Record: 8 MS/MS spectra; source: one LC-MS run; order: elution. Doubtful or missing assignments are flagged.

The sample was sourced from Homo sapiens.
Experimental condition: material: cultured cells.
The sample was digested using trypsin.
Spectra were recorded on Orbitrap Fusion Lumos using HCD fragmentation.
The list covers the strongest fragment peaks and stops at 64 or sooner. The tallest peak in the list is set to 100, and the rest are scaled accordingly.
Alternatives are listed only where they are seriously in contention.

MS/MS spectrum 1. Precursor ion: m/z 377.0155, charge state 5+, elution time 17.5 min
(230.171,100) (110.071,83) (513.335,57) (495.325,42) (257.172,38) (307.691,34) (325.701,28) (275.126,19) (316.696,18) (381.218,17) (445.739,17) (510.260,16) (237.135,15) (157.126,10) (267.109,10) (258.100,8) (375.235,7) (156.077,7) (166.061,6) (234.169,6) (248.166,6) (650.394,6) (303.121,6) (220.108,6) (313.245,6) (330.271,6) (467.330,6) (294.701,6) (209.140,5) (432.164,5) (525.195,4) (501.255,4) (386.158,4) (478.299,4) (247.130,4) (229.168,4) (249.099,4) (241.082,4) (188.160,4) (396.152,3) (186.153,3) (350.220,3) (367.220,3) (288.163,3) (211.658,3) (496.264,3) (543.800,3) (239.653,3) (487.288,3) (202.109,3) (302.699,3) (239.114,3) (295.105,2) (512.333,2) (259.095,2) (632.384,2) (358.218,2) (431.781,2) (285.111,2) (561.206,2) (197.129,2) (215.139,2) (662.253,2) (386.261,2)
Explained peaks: 513.335 y2 +HK[TMT6plex] | 257.172 y2++ | 650.394 y3 +H | 325.701 y3++ | 375.235 y4++ +V | 431.781 y5++ +I | 495.325 b2 +K[TMT6plex]H | 248.166 b2++ | 632.384 b3 +H | 316.696 b3++ | 381.218 b4++ +E | 445.739 b5++ +E | 510.260 b6++ +E | 478.299 b2-NH3 | 239.653 b2-NH3++ | 307.691 b3-H2O++ | 501.255 b6-H2O++ | 330.271 a1 | 467.330 a2 | 209.140 int VH-CO | 237.135 int VH | 239.114 int HE-CO | 241.082 int EE-H2O | 247.130 int HH-CO | 249.099 int HE-H2O | 259.095 int EE | 267.109 int HE | 275.126 int HH | 350.220 int IVH | 396.152 int HEE | 525.195 int HEEE | 110.071 H immonium | 230.171 intact tag
Possible peptides:
1. K[TMT6plex]HHEEEIVHHK[TMT6plex] (probable, 85%)
2. [TMT6plex]-KHHEEEIVHHK[TMT6plex] (outside chance, 10%)
Explained intensity: 82%
Neutral mass: 1880.041 Da

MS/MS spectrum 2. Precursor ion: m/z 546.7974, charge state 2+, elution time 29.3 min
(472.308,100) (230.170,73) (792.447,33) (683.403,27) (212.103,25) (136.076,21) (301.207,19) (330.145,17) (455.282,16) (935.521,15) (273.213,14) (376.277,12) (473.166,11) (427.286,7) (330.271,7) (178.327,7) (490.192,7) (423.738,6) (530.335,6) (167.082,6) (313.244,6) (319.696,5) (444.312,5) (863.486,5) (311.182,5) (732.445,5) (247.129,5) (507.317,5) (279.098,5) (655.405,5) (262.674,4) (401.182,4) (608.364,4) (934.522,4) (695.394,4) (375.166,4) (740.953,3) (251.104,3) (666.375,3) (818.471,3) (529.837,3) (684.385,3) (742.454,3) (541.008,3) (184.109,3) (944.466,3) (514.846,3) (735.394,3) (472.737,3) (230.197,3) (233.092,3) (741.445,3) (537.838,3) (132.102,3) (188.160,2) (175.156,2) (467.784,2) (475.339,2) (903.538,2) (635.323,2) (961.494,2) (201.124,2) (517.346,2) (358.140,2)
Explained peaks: -
Possible peptides: no confident match
Neutral mass: 1091.580 Da

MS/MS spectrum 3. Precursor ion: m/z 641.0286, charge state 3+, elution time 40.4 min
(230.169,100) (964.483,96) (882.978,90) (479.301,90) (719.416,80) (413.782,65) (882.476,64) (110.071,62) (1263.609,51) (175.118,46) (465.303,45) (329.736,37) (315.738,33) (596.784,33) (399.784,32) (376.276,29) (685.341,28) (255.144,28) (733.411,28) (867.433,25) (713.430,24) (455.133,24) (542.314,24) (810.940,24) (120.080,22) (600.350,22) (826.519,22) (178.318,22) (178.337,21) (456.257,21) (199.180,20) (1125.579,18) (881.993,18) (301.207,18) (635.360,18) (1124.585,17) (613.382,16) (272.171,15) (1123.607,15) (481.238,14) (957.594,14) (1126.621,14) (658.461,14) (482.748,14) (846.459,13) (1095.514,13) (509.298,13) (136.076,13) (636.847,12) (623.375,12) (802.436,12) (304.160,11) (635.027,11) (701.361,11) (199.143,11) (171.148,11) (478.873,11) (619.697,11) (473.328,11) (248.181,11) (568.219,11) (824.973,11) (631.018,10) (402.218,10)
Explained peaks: 175.118 y1 +R | 272.171 y2 +P | 456.257 y4 +PS | 867.433 y8 | 964.483 y9 +P | 482.748 y9++ | 1095.514 y10 +M | 1263.609 y12 +PA | 810.940 y13++ +K[TMT6plex] | 301.207 b1 +[TMT6plex]-A | 658.461 b2 +K[TMT6plex] | 329.736 b2++ | 413.782 b4++ +PA | 957.594 b5 +M | 479.301 b5++ | 733.411 b10++ | 255.144 y2-NH3 | 635.027 precursor-H2O+++ | 635.360 precursor-NH3+++ | 230.169 intact tag
Possible peptides:
1. [TMT6plex]-AK[TMT6plex]PAMPQD[Dehydrated]SVPSPR (uncertain, 60%)
2. [TMT6plex]-AK[TMT6plex]PAMPQDS[Dehydrated]VPSPR (outside chance, 25%)
Neutral mass: 1920.064 Da

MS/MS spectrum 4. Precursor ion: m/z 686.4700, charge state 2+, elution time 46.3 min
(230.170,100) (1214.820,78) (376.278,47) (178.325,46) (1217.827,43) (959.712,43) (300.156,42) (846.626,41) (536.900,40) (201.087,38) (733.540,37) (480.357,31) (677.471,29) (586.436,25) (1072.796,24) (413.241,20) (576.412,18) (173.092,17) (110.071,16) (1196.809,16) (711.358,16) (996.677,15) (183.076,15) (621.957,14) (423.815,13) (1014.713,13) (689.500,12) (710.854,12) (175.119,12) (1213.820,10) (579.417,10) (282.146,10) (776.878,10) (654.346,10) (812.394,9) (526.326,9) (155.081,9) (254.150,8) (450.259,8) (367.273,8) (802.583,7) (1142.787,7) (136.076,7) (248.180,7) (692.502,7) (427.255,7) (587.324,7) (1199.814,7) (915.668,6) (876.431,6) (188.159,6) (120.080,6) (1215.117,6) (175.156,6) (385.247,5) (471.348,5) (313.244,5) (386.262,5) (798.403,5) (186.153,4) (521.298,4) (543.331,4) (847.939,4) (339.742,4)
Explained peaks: 376.278 y1 +K[TMT6plex] | 733.540 y2 +K[TMT6plex] | 846.626 y3 +L | 959.712 y4 +L | 480.357 y4++ | 1072.796 y5 +L | 536.900 y5++ | 586.436 y6++ +V | 621.957 y7++ +A | 201.087 b2 +EA | 300.156 b3 +V | 413.241 b4 +L | 526.326 b5 +L | 996.677 b7 +LK[TMT6plex] | 183.076 b2-H2O | 282.146 b3-H2O | 173.092 a2 | 385.247 a4 | 677.471 precursor-H2O++ | 230.170 intact tag
Possible peptides:
1. EAVLLLK[TMT6plex]K[TMT6plex] (secure, 99%)
Explained intensity: 54%
Neutral mass: 1370.925 Da

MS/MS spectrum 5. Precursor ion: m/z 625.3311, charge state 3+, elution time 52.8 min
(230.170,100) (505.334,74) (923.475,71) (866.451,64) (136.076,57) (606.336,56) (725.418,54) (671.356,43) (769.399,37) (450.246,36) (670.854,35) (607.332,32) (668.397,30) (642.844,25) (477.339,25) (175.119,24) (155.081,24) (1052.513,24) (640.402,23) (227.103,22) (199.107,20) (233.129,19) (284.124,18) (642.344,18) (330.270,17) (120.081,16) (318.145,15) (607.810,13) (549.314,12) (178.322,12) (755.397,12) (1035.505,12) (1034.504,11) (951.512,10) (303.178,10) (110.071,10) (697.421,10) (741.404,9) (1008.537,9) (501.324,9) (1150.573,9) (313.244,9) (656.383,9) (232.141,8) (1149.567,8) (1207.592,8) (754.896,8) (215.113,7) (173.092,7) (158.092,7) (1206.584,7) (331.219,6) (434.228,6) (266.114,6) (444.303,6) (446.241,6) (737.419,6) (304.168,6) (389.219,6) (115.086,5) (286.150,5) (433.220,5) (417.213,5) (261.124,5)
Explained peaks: 175.119 y1 +R | 232.141 y2 +G | 303.178 y3 +A | 450.246 y4 +F | 549.314 y5 +V | 606.336 y6 +G | 769.399 y7 +Y | 866.451 y8 +P | 923.475 y9 +G | 1052.513 y10 +E | 1149.567 y11 +P | 1206.584 y12 +G | 505.334 b2 +K[TMT6plex]F | 668.397 b3 +Y | 725.418 b4 +G | 951.512 b6 +PE | 1008.537 b7 +G | 158.092 y1-NH3 | 215.113 y2-NH3 | 286.150 y3-NH3 | 433.220 y4-NH3 | 1034.504 y10-H2O | 330.270 a1 | 477.339 a2 | 640.402 a3 | 697.421 a4 | 155.081 int GP | 199.107 int PE-CO | 227.103 int PE | 233.129 int PY-CO | 261.124 int PY | 266.114 int GPE-H2O | 284.124 int GPE | 304.168 int GVF | 318.145 int YGP | 417.213 int PYGV | 120.081 F immonium | 136.076 Y immonium | 230.170 intact tag | 1035.505 y10-H2O M+1 | 1150.573 y11 M+1 | 1207.592 y12 M+1
Possible peptides:
1. K[TMT6plex]FYGPEGPYGVFAGR (uncertain, 55%)
2. [TMT6plex]-KFYGPEGPYGVFAGR (uncertain, 45%)
Neutral mass: 1872.971 Da

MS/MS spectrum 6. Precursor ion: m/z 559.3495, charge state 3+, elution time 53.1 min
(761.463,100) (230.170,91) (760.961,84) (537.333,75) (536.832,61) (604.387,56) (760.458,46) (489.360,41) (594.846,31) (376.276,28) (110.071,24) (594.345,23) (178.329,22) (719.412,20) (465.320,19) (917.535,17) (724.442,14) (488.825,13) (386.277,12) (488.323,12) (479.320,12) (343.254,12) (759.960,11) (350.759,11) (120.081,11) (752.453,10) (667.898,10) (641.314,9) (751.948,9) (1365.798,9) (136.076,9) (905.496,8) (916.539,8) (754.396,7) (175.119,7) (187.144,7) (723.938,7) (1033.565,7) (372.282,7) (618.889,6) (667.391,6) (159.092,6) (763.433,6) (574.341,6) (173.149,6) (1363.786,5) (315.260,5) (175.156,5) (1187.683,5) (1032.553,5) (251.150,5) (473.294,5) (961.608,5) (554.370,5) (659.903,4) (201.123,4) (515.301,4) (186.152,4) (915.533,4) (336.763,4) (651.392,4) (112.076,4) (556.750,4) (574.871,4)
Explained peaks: 376.276 y1 +K[TMT6plex] | 489.360 y2 +I | 604.387 y3 +D | 719.412 y4 +N[Deamidated] | 905.496 y5 +W | 343.254 b1 +[TMT6plex]-L | 350.759 b2++ +K[TMT6plex] | 386.277 b3++ +A | 479.320 b4++ +W | 536.832 b5++ +N[Deamidated] | 1187.683 b6 +D | 594.345 b6++ | 315.260 a1 | 159.092 W immonium | 230.170 intact tag | 537.333 b5++ M+1 | 594.846 b6++ M+1
Possible peptides:
1. [TMT6plex]-LK[TMT6plex]AWN[Deamidated]DIK[TMT6plex] (secure, 99%)
Explained intensity: 46%
Neutral mass: 1675.027 Da

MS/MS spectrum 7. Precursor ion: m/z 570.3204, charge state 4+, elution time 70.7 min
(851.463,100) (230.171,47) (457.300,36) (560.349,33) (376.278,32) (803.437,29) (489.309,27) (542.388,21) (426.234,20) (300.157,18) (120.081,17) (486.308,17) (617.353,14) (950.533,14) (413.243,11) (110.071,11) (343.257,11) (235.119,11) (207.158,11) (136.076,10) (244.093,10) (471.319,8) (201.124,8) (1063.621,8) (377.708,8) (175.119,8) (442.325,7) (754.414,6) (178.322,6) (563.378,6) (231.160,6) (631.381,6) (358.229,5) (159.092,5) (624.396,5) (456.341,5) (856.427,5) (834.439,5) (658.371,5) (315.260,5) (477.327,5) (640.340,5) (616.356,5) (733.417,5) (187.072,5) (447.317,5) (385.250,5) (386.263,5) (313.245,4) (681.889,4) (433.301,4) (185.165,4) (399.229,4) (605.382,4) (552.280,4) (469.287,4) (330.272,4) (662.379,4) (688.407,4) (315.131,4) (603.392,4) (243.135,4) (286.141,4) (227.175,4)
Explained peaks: 175.119 y1 +R | 486.308 y4 +PTI | 617.353 y5 +M | 754.414 y6 +H | 377.708 y6++ | 851.463 y7 +P | 426.234 y7++ | 950.533 y8 +V | 1063.621 y9 +L | 681.889 y12++ +GEL | 489.309 b2 +K[TMT6plex]M | 560.349 b3 +A | 631.381 b4 +A | 688.407 b5 +G | 803.437 b6 +D | 469.287 y4-NH3 | 834.439 y7-NH3 | 330.272 a1 | 603.392 a4 | 187.072 int GE | 227.175 int LL | 235.119 int PH | 243.135 int EL | 244.093 int AGD | 286.141 int GDI | 300.157 int IGE | 315.131 int AAGD | 413.243 int IGEL | 110.071 H immonium | 230.171 intact tag
Possible peptides:
1. K[TMT6plex]MAAGDIGELLVPHMPTIR (secure, 98%)
Explained intensity: 61%
Neutral mass: 2277.252 Da

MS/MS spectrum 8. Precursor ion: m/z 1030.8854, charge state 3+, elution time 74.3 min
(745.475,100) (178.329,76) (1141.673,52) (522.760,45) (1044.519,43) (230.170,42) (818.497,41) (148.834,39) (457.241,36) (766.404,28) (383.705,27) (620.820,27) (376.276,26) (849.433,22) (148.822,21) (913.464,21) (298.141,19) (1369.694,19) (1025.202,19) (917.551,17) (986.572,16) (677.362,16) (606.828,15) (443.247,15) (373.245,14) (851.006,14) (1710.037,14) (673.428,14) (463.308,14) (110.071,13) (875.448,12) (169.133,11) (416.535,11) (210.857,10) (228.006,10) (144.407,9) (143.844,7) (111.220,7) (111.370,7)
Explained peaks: 376.276 y1 +K[TMT6plex] | 463.308 y2 +S | 766.404 b5 | 383.705 b5++ | 457.241 b6++ +F | 1044.519 b7 +M | 522.760 b7++ | 620.820 b9++ +PV | 677.362 b10++ +L | 849.433 b14-H2O++ | 110.071 H immonium | 230.170 intact tag
Possible peptides:
1. [TMT6plex]-LNDGHFMPVLGFGTYAPPEVPRSK[TMT6plex] as its M+3 isotope (probable, 90%)
Explained intensity: 36%
Neutral mass: 3089.634 Da (M+3 peak)